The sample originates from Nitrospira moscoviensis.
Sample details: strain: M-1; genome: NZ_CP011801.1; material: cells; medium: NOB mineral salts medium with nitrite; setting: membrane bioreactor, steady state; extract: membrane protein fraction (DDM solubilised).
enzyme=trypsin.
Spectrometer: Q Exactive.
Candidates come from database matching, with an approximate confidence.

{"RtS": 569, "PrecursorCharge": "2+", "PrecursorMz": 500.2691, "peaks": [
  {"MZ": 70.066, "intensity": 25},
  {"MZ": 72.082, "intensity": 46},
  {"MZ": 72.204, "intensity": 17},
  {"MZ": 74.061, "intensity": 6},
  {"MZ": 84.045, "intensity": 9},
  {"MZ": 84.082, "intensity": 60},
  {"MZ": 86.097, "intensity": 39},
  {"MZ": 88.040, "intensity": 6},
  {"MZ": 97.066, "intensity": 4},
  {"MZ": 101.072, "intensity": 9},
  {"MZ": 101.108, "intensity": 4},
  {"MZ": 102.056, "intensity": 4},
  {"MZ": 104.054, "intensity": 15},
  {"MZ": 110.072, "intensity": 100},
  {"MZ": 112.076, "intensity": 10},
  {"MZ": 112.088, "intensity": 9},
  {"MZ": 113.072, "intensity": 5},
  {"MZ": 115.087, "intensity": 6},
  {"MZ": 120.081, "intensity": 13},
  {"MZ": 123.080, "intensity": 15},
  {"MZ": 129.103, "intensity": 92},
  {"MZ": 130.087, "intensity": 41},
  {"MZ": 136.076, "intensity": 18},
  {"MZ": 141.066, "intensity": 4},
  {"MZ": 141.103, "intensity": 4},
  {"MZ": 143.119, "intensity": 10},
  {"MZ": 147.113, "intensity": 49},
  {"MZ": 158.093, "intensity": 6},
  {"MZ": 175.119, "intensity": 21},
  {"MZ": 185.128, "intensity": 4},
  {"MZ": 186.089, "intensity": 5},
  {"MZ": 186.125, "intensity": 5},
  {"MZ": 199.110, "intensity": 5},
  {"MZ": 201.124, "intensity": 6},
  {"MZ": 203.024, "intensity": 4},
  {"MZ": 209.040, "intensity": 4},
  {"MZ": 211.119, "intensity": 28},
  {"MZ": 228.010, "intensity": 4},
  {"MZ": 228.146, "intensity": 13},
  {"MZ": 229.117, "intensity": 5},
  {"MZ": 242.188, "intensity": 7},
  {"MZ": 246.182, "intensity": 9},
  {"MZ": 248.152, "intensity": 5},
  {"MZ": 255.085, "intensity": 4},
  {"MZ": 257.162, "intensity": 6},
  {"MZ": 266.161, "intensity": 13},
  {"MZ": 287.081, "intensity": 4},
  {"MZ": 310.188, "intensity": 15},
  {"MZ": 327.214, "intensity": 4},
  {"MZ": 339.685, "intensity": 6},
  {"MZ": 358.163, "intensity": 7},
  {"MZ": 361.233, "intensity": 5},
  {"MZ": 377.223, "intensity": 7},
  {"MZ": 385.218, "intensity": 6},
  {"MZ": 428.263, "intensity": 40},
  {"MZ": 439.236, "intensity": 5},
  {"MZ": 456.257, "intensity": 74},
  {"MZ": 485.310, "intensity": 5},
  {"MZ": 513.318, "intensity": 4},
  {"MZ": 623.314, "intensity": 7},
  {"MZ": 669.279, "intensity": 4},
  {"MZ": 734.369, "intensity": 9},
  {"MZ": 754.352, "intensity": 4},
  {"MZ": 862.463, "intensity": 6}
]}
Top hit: HKLEDMVK
Probability correct: 98%
Chemical formula: C43H74N12O13S
Explained intensity: 55%
Bond coverage: 5 of 7
Protein: Bacterioferritin (bfrA, A0A0K2G9N6)
Protein positions: 118-125
Measured neutral mass: 998.524 Da
Order not shown by the fragments: L3-D5
Peak labels: 72.082 -> immonium V; 84.045 -> immonium E-H2O; 84.082 -> immonium K-NH3; 86.097 -> immonium L/I; 88.040 -> immonium D; 101.108 -> immonium K; 102.056 -> immonium E; 104.054 -> immonium M; 110.072 -> immonium H; 129.103 -> y1-H2O; 130.087 -> y1-NH3; 147.113 -> y1; 246.182 -> y2; 248.152 -> b2-H2O; 266.161 -> b2; 358.163 -> LED internal; 361.233 -> b3-H2O; 377.223 -> y3; 623.314 -> b5; 734.369 -> y6; 754.352 -> b6; 862.463 -> y7